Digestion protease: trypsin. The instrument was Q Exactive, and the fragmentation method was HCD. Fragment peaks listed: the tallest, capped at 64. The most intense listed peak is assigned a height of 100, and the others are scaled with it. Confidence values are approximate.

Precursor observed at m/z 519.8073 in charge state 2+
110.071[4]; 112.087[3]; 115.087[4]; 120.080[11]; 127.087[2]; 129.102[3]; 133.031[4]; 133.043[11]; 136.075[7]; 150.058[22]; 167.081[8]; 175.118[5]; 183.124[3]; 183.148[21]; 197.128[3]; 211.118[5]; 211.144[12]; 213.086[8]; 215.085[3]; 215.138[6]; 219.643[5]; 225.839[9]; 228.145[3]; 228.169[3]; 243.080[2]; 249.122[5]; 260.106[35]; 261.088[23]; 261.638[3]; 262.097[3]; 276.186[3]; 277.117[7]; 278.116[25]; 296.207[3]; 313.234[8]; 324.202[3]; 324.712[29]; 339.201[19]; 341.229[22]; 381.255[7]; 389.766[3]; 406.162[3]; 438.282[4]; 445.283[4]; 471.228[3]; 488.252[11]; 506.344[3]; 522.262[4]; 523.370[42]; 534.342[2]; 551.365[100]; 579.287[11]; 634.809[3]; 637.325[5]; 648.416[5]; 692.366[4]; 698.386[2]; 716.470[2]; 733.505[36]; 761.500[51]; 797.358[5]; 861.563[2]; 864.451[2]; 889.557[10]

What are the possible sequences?
RAIPLPIQM
ID confidence: 0.99

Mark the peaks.
112.087 (R-NH3 immonium), 150.058 (y1+), 183.148 (int(IP-CO)), 211.118 (b2-NH3+), 211.144 (int(IP)), 219.643 (b4++), 228.145 (b2+), 260.106 (y2-H2O+), 261.088 (y2-NH3+), 276.186 (b5++), 278.116 (y2+), 313.234 (a3+), 324.202 (b3-NH3+), 324.712 (b6++), 339.201 (int(PIQ)), 341.229 (b3+), 381.255 (b7++), 438.282 (b4+), 445.283 (b8++), 471.228 (y4-NH3+), 488.252 (y4+), 523.370 (a5+), 534.342 (b5-NH3+), 551.365 (b5+), 648.416 (b6+), 698.386 (y6+), 733.505 (a7+), 761.500 (b7+), 861.563 (a8+), 889.557 (b8+)

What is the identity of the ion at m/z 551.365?
The ion b5+ accounts for m/z 551.365: the first 5 residues (RAIPL), charge 1+.